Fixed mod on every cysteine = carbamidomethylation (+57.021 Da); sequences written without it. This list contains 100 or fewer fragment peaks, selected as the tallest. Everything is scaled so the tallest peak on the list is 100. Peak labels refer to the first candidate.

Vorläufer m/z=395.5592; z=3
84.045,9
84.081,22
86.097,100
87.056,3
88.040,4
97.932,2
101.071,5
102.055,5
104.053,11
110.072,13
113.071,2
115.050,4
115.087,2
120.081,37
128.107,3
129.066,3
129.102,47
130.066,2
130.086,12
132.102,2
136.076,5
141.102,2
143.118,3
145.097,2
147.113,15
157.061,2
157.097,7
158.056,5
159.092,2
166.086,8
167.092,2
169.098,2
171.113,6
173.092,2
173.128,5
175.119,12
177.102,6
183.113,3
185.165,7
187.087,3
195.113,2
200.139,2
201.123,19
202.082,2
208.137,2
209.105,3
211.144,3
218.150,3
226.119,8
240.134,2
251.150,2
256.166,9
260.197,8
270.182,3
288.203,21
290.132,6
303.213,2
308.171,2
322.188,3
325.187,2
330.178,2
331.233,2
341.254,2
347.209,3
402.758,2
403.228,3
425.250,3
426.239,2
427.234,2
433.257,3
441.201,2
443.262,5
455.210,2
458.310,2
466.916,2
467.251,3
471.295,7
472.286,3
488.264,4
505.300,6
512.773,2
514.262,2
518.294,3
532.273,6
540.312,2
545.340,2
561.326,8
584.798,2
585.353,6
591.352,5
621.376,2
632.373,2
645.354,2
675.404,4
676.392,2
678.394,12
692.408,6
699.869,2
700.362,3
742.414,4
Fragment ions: 175.119 y1 +R, 288.203 y2 +I, 403.228 y3 +D, 532.273 y4 +E, 645.354 y5 +L, 742.414 y6 +P, 202.082 b2 +SN, 330.178 b3 +K, 443.262 b4 +L, 540.312 b5 +P, 514.262 y4-H2O, 425.250 b4-H2O, 426.239 b4-NH3, 84.045 imm E-H2O, 84.081 imm K-NH3, 86.097 imm L/I, 87.056 imm N, 88.040 imm D, 102.055 imm E
Rank 1: SNKLPLEDIR (confidence 99%)
Modifications: none | Chemical formula: C51H89N15O17 | Mass error: -0.3 ppm | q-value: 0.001 | Source protein: Endophilin-A (NEMVEDRAFT_v1g194841, A7SYP4) | Location: 175-184 | Organism: Nematostella vectensis | Observed mass: 1183.656 Da | Residues whose order the peaks leave open: S1-N2

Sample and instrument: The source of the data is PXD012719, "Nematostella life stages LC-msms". The biological material was derived from Nematostella vectensis. Digestion: trypsin. Spectra were recorded on Q Exactive using HCD fragmentation.